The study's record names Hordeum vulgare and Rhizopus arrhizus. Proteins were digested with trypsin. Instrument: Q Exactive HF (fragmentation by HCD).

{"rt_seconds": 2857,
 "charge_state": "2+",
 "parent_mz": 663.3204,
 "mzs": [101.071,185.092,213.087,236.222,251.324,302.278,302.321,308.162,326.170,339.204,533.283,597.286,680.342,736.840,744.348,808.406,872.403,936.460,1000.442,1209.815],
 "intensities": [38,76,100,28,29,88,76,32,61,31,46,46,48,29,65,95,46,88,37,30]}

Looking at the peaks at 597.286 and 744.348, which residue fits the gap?
Subtraction gives 147.062, which matches the residue mass of phenylalanine (F) (147.068).

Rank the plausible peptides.
DPLQQFFAM(+15.99)GR (99%)

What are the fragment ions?
| m/z | ion |
|---|---|
| 101.071 | immonium Q |
| 185.092 | a2 |
| 213.087 | b2 |
| 308.162 | b3-H2O |
| 326.170 | b3 |
| 339.204 | int. PLQ |
| 533.283 | y5-CH4SO |
| 597.286 | y5 |
| 744.348 | y6 |
| 808.406 | y7-CH4SO |
| 872.403 | y7 |
| 936.460 | y8-CH4SO |